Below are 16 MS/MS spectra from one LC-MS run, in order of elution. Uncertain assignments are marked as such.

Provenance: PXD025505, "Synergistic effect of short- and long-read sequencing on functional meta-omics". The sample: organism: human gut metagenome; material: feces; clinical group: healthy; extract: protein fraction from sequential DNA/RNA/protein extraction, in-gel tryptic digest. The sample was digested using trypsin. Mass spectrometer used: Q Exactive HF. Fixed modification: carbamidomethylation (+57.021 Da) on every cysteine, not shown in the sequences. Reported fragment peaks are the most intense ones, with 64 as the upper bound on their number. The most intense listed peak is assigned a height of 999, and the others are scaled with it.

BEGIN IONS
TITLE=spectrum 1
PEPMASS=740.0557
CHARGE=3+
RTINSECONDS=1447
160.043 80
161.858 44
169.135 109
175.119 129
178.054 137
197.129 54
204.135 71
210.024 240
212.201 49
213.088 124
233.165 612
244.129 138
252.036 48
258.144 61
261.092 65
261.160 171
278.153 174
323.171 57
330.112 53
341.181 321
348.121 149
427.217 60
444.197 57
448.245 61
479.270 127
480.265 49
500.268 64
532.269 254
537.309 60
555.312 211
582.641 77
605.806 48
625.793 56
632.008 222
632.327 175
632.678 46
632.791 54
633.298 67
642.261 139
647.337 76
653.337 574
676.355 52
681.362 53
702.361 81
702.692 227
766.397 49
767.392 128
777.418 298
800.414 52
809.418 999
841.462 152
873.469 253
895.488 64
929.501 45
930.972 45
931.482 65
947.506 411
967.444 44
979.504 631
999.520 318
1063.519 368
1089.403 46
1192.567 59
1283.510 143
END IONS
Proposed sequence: IFPDKPVTEKPAETR[Methyl]M[Oxidation]GSGK
Assignment confidence: 0.35
Fragment assignments:
* 169.135 = int. PV-CO
* 197.129 = int. PV
* 204.135 = y(2)
* 213.088 = int. PD
* 233.165 = a(2)
* 244.129 = int. DK
* 258.144 = int. EK
* 261.160 = b(2)
* 341.181 = b(6)-NH3 2+
* 427.217 = int. PVTE
* 500.268 = y(10)-CH4SO 2+
* 532.269 = y(10) 2+
* 555.312 = int. PVTEK
* 647.337 = y(6)-H2O
* 653.337 = y(18) 3+
* 681.362 = b(6)-NH3
* 702.361 = y(13)-H2O 2+
* 766.397 = y(7)
* 777.418 = b(14) 2+
* 800.414 = y(15)-H2O 2+
* 809.418 = y(15) 2+
* 841.462 = y(16)-CH4SO 2+
* 873.469 = y(16) 2+
* 930.972 = y(17) 2+
* 947.506 = y(18)-CH4SO 2+
* 979.504 = y(18) 2+
* 999.520 = b(18)-NH3 2+
* 1063.519 = y(10)

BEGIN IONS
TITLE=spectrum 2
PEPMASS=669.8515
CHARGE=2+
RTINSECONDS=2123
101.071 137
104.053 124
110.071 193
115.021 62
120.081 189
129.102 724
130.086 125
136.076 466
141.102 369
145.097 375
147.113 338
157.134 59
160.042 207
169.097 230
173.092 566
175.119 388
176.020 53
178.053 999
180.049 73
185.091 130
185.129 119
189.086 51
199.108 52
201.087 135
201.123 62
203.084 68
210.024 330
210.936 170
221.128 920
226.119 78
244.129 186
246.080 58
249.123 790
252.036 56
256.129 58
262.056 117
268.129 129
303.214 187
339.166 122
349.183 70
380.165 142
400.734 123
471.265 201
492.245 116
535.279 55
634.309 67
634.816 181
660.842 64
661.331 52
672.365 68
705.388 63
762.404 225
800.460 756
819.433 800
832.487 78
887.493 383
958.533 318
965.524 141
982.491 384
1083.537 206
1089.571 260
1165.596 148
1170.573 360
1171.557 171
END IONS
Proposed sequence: TFMASPATIDRK with an M+1 precursor
Assignment confidence: 0.99
Molecular formula: C58H96N16O18S
Bonds covered: 6 of 11
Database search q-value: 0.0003
Fragment assignments:
* 104.053 = Imm-M
* 120.081 = Imm-F
* 129.102 = y(1)-H2O
* 130.086 = y(1)-NH3
* 147.113 = y(1)
* 221.128 = a(2)
* 249.123 = b(2)
* 256.129 = int. ASP
* 303.214 = y(2)
* 380.165 = b(3)
* 400.734 = y(7) 2+
* 800.460 = y(7)
* 887.493 = y(8)
* 958.533 = y(9)
* 1089.571 = y(10)

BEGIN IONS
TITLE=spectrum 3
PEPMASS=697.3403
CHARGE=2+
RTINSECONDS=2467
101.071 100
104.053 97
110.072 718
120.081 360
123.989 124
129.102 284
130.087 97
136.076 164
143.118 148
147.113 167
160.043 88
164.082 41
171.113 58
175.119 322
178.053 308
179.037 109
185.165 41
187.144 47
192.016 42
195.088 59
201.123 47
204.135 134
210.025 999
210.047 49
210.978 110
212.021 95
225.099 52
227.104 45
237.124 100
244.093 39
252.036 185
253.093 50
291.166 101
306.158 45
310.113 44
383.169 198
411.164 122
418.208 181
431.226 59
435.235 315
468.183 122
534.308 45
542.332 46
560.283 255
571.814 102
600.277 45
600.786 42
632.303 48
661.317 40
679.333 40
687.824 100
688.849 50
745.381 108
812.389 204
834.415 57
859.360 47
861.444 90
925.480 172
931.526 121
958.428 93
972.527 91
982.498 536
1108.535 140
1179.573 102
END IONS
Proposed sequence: ASDHGLDYVPYR with an M+1 precursor
Assignment confidence: 0.90
Molecular formula: C62H89N17O20
Bonds covered: 8 of 11
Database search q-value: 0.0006
Fragment assignments:
* 110.072 = Imm-H
* 136.076 = Imm-Y
* 175.119 = y(1)
* 310.113 = int. DHG
* 383.169 = a(4)
* 411.164 = b(4)
* 418.208 = y(3)-NH3
* 435.235 = y(3)
* 468.183 = b(5)
* 534.308 = y(4)
* 560.283 = y(9) 2+
* 661.317 = y(11) 2+
* 687.824 = p-H2O 2+
* 812.389 = y(6)
* 859.360 = b(8)
* 925.480 = y(7)
* 958.428 = b(9)
* 982.498 = y(8)

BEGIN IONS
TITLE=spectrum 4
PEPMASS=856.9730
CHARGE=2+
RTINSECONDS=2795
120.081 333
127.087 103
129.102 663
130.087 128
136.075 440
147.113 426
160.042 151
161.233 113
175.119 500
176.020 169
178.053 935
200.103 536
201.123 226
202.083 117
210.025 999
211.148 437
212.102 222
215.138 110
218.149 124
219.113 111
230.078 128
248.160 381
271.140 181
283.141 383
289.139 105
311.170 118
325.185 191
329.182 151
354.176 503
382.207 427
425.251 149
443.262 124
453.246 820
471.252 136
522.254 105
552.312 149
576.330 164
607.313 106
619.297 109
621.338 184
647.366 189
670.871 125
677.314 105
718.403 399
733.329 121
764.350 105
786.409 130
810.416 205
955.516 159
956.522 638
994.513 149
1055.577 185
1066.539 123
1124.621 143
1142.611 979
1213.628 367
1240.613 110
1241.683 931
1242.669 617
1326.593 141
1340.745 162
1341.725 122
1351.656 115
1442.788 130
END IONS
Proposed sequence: AAGATVVSVTHAAGSALTK with an M+1 precursor
Assignment confidence: 0.99
Molecular formula: C73H126N22O25
Bonds covered: 12 of 18
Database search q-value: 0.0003
Fragment assignments:
* 129.102 = y(1)-H2O
* 130.087 = y(1)-NH3
* 147.113 = y(1)
* 200.103 = b(3)
* 201.123 = int. TV
* 215.138 = int. LT
* 248.160 = y(2)
* 271.140 = b(4)
* 329.182 = int. GATV
* 354.176 = b(5)-H2O
* 443.262 = a(6)
* 453.246 = b(6)-H2O
* 471.252 = b(6)
* 552.312 = b(7)-H2O
* 576.330 = y(6)
* 621.338 = y(13) 2+
* 647.366 = y(7)
* 670.871 = y(14) 2+
* 718.403 = y(8)
* 956.522 = y(10)
* 994.513 = b(11)
* 1055.577 = y(11)
* 1124.621 = y(12)-H2O
* 1142.611 = y(12)
* 1241.683 = y(13)
* 1340.745 = y(14)

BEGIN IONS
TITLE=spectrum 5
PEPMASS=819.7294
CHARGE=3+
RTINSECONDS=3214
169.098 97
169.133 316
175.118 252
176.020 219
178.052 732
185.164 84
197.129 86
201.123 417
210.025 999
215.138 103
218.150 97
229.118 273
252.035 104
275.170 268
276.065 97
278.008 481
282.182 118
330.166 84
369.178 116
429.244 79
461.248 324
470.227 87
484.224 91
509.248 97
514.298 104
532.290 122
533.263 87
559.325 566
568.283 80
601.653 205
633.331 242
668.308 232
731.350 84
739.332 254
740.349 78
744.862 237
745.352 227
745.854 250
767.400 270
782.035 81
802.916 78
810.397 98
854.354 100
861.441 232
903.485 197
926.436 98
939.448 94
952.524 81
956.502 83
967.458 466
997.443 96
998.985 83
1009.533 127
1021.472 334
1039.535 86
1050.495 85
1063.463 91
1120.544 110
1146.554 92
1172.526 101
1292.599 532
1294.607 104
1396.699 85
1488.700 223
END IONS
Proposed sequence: IDTEKNEHPVGDVCDITAWGAK with an M+2 precursor
Assignment confidence: 0.99
Molecular formula: C105H163N29O37S
Bonds covered: 13 of 21
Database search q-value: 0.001
Fragment assignments:
* 201.123 = a(2)
* 218.150 = y(2)
* 229.118 = b(2)
* 275.170 = y(3)
* 330.166 = b(3)
* 369.178 = int. PVGD
* 461.248 = y(4)
* 484.224 = b(8) 2+
* 509.248 = int. KNEH
* 532.290 = y(5)
* 633.331 = y(6)
* 668.308 = b(12) 2+
* 744.862 = y(14) 2+
* 861.441 = y(8)
* 926.436 = y(17)-NH3 2+
* 939.448 = a(8)
* 967.458 = b(8)
* 998.985 = y(18) 2+
* 1021.472 = y(9)
* 1120.544 = y(10)
* 1146.554 = b(10)-NH3
* 1292.599 = y(12)
* 1488.700 = y(14)

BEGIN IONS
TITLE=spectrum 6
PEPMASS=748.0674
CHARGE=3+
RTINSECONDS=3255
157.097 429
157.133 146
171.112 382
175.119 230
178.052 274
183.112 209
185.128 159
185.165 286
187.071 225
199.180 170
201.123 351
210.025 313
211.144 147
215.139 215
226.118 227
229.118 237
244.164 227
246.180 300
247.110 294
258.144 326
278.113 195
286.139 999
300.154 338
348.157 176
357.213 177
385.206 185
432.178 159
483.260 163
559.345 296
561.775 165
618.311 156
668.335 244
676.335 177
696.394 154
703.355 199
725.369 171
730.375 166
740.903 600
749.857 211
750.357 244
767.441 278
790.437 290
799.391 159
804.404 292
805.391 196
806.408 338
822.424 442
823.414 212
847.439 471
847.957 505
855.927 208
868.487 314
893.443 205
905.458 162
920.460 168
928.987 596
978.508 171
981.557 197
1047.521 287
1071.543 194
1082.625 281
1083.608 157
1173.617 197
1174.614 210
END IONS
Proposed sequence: VGEVYNVGGHNERPNIFIVK with an M+1 precursor
Assignment confidence: 0.90
Molecular formula: C101H157N29O29
Bonds covered: 6 of 19
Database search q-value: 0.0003
Fragment assignments:
* 157.097 = b(2)
* 246.180 = y(2)
* 258.144 = a(3)
* 286.139 = b(3)
* 357.213 = a(4)
* 385.206 = b(4)
* 740.903 = y(13) 2+
* 790.437 = y(14) 2+
* 928.987 = y(16) 2+

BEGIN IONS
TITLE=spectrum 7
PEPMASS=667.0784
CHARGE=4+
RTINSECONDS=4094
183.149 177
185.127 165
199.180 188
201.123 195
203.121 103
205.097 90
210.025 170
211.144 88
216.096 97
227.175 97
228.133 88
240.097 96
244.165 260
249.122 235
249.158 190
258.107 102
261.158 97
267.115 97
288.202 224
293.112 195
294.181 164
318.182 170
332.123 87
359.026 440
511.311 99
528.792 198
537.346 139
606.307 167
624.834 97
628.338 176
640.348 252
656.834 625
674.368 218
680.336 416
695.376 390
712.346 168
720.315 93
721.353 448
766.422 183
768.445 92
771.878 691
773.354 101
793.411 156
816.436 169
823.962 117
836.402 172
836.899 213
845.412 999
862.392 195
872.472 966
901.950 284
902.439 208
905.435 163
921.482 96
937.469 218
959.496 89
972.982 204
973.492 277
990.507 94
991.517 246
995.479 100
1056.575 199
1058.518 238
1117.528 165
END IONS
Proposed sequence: EGYEQIAAIFTETADQEKEHAKR with an M+1 precursor
Assignment confidence: 0.99
Molecular formula: C115H178N32O41
Bonds covered: 11 of 22
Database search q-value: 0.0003
Fragment assignments:
* 332.123 = b(3)-H2O
* 511.311 = y(4)
* 606.307 = y(10) 2+
* 640.348 = y(5)
* 656.834 = y(11) 2+
* 712.346 = y(12)-H2O 2+
* 720.315 = b(6)
* 721.353 = y(12) 2+
* 768.445 = y(6)
* 771.878 = y(13) 2+
* 836.402 = y(14)-H2O 2+
* 836.899 = y(14)-NH3 2+
* 845.412 = y(14) 2+
* 862.392 = b(8)
* 901.950 = y(15) 2+
* 937.469 = y(16) 2+
* 972.982 = y(17) 2+
* 973.492 = y(17) 2+ 13C

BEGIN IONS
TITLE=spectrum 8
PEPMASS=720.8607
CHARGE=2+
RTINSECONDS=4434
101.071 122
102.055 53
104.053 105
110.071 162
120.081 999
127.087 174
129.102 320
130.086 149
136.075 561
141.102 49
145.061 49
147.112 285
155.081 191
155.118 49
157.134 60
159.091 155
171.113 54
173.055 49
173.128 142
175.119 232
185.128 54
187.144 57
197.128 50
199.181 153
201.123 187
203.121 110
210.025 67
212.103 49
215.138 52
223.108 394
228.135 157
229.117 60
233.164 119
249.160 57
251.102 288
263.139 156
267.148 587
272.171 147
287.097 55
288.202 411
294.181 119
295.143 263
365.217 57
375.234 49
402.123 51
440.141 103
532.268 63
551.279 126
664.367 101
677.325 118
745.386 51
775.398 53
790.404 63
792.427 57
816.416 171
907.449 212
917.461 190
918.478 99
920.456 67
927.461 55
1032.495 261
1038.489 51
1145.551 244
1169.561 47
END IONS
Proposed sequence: FFIDTANVDEIR with an M+1 precursor
Assignment confidence: 0.99
Molecular formula: C65H98N16O21
Bonds covered: 8 of 11
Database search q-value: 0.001
Fragment assignments:
* 102.055 = Imm-E
* 120.081 = Imm-F
* 175.119 = y(1)
* 267.148 = a(2)
* 288.202 = y(2)
* 295.143 = b(2)
* 532.268 = y(4)
* 677.325 = b(6)-H2O
* 745.386 = y(6)
* 816.416 = y(7)
* 917.461 = y(8)
* 1032.495 = y(9)

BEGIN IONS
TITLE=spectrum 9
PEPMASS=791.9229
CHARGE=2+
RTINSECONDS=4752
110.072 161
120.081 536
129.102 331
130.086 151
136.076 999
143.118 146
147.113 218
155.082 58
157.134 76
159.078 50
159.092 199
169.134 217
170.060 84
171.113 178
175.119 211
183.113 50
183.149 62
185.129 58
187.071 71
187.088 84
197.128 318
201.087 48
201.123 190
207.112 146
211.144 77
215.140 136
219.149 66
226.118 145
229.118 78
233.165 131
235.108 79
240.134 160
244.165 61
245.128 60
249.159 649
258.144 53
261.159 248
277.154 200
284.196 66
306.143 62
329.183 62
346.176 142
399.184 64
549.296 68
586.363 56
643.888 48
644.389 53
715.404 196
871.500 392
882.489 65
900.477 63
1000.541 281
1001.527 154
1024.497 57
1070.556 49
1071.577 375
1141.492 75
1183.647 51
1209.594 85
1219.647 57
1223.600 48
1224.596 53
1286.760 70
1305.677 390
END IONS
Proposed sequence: YISFAEGVEQGLIR with an M+1 precursor
Assignment confidence: 0.99
Molecular formula: C72H112N18O22
Bonds covered: 7 of 13
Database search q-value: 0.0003
Fragment assignments:
* 120.081 = Imm-F
* 136.076 = Imm-Y
* 143.118 = int. GL-CO
* 159.078 = int. EG-CO
* 171.113 = int. GL
* 175.119 = y(1)
* 183.113 = int. IS-H2O
* 187.071 = int. EG
* 201.087 = int. AE
* 201.123 = int. IS
* 207.112 = int. SF-CO
* 229.118 = int. VE
* 235.108 = int. SF
* 249.159 = a(2)
* 277.154 = b(2)
* 284.196 = int. GLI
* 306.143 = int. SFA
* 346.176 = b(3)-H2O
* 586.363 = y(5)
* 715.404 = y(6)
* 871.500 = y(8)
* 1000.541 = y(9)
* 1071.577 = y(10)
* 1305.677 = y(12)

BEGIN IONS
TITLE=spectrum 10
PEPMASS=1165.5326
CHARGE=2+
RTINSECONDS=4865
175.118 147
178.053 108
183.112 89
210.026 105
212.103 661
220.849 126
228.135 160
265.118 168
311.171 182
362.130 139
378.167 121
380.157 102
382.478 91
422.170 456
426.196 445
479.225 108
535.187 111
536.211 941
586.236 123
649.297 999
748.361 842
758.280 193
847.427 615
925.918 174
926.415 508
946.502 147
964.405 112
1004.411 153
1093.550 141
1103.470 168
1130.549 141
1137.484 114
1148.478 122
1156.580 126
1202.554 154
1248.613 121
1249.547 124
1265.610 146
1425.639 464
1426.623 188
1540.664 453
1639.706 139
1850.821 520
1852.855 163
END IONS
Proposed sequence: VDYTPNVDCGDFVVVINCDK with an M+1 precursor
Assignment confidence: 0.99
Molecular formula: C100H153N25O35S2
Bonds covered: 12 of 19
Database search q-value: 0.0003
Fragment assignments:
* 212.103 = int. PN
* 228.135 = int. IN
* 265.118 = int. YT
* 311.171 = int. PNV
* 378.167 = b(3)
* 422.170 = y(3)
* 426.196 = int. PNVD
* 536.211 = y(4)
* 649.297 = y(5)
* 748.361 = y(6)
* 847.427 = y(7)
* 925.918 = y(16) 2+
* 926.415 = y(16) 2+ 13C
* 946.502 = y(8)
* 1093.550 = y(9)
* 1265.610 = y(11)
* 1425.639 = y(12)
* 1540.664 = y(13)
* 1850.821 = y(16)

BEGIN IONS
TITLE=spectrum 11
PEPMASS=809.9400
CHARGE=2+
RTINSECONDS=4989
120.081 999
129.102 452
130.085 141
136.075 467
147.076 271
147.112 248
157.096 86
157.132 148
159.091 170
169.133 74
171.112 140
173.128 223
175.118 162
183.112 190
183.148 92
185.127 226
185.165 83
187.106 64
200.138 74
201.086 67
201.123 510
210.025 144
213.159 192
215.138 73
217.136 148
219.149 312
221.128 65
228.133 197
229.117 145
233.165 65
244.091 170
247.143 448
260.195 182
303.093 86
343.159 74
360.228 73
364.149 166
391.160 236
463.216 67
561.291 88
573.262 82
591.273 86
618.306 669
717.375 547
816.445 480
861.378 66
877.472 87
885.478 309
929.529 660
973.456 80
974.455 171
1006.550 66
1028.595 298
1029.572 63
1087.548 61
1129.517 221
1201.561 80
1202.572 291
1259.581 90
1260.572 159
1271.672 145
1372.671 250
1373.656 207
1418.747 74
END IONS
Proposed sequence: not identified

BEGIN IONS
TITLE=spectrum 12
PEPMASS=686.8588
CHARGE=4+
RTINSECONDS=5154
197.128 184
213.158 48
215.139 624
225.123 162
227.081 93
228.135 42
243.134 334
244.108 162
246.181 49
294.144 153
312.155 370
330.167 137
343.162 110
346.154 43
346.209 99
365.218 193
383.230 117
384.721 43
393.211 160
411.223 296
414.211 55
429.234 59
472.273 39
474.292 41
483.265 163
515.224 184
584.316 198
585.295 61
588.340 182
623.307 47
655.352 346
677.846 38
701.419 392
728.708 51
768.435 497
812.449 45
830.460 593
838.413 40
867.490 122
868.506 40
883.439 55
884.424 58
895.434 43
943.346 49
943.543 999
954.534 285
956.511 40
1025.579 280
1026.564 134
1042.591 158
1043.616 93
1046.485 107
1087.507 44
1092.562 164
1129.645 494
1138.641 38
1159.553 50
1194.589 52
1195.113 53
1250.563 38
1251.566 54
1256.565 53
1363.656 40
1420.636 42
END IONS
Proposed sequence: AVWGFN[Deamidated]GTERPGAVYLASVLATHAQK
Assignment confidence: 0.40
Fragment assignments:
* 228.135 = int. GAV
* 346.209 = y(3)
* 384.721 = y(7) 2+
* 414.211 = b(4)
* 483.265 = y(4)
* 584.316 = y(5)
* 655.352 = y(6)
* 728.708 = y(21) 3+
* 768.435 = y(7)
* 867.490 = y(8)
* 954.534 = y(9)
* 1025.579 = y(10)
* 1026.564 = y(20)-NH3 2+
* 1092.562 = y(21) 2+
* 1138.641 = y(11)
* 1256.565 = b(12)-NH3

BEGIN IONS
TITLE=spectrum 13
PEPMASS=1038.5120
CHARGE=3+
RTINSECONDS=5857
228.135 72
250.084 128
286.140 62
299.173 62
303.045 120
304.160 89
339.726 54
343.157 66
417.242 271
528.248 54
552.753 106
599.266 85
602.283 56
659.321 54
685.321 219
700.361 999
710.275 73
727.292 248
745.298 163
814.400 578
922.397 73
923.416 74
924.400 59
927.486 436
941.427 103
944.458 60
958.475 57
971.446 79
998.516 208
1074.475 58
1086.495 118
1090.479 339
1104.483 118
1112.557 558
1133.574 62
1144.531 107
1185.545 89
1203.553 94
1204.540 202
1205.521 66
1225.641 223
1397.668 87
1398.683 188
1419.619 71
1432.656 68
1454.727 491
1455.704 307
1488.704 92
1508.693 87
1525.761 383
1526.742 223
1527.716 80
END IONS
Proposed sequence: GAGTN[Deamidated]GNTAPVYVIDGVAGGDINALNPADIER with an M+1 precursor
Assignment confidence: 0.70
Other contenders: GAGTNGN[Deamidated]TAPVYVIDGVAGGDINALNPADIER with an M+1 precursor, probability 0.20
Fragment assignments (first sequence):
* 228.135 = int. IN
* 286.140 = int. IDG
* 304.160 = y(2)
* 343.157 = int. DIN
* 417.242 = y(3)
* 700.361 = y(6)
* 727.292 = b(9)-H2O
* 745.298 = b(9)
* 814.400 = y(7)
* 923.416 = b(11)-H2O
* 924.400 = b(11)-NH3
* 927.486 = y(8)
* 941.427 = b(11)
* 998.516 = y(9)
* 1086.495 = b(12)-H2O
* 1104.483 = b(12)
* 1112.557 = y(10)
* 1185.545 = b(13)-H2O
* 1203.553 = b(13)
* 1225.641 = y(11)
* 1397.668 = y(13)
* 1398.683 = y(13) 13C
* 1454.727 = y(14)
* 1455.704 = y(29)-NH3 2+
* 1488.704 = b(16)
* 1525.761 = y(15)

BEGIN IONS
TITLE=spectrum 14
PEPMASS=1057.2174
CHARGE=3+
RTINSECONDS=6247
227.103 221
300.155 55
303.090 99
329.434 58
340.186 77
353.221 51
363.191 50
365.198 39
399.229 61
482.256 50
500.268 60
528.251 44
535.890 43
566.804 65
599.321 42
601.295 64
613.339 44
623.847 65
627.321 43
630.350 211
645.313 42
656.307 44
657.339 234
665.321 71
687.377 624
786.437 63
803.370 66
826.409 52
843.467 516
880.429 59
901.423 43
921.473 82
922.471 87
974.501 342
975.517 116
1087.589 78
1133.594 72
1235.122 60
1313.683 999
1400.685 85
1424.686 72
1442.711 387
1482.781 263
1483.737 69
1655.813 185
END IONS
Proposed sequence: ELGVTPM[Oxidation]ATWVAGALGGVDPKIMGIGPVASTR with an M+2 precursor
Assignment confidence: 0.30
Other contenders: ELGVTPMATWVAGALGGVDPKIM[Oxidation]GIGPVASTR with an M+2 precursor, probability 0.25
Fragment assignments (first sequence):
* 300.155 = b(3)
* 363.191 = y(3)
* 399.229 = b(4)
* 482.256 = b(5)-H2O
* 500.268 = b(5)
* 613.339 = y(6)-NH3
* 630.350 = y(6)
* 687.377 = y(7)
* 975.517 = y(21)-NH3 2+
* 1400.685 = b(14)

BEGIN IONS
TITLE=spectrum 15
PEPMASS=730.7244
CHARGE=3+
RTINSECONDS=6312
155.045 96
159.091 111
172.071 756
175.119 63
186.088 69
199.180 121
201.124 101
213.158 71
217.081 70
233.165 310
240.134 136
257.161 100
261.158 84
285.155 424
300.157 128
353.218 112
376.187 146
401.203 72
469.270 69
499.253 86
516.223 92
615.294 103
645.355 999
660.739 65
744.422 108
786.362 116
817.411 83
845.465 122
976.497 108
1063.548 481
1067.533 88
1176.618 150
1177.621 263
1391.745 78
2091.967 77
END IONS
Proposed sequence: GNLIADITDVLSMTVPGESKK with an M+2 precursor
Assignment confidence: 0.90
Molecular formula: C94H162N24O33S
Bonds covered: 9 of 20
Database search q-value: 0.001
Fragment assignments:
* 155.045 = b(2)-NH3
* 172.071 = b(2)
* 201.124 = int. LS
* 213.158 = int. VL
* 217.081 = int. TD
* 257.161 = a(3)
* 285.155 = b(3)
* 300.157 = int. IAD
* 401.203 = int. ADIT
* 469.270 = b(5)
* 645.355 = y(6)
* 744.422 = y(7)
* 845.465 = y(8)
* 976.497 = y(9)
* 1063.548 = y(10)
* 1176.618 = y(11)
* 1177.621 = y(11) 13C

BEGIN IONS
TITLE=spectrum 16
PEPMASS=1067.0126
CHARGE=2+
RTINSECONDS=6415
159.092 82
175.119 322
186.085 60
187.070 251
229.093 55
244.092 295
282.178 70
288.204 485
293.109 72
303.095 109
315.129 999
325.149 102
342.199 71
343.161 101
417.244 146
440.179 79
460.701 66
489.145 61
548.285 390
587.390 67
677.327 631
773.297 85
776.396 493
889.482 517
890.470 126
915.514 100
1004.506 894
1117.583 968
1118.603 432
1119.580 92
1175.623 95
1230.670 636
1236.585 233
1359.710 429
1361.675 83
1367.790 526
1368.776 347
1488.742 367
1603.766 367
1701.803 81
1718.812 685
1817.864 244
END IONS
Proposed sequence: ADM[Oxidation]VDDPELLELVEME[Methyl]VR
Assignment confidence: 0.35
Fragment assignments:
* 175.119 = y(1)
* 187.070 = b(2)
* 342.199 = int. ELV
* 417.244 = y(3)
* 548.285 = y(4)
* 677.327 = y(5)
* 776.396 = y(6)
* 889.482 = y(7)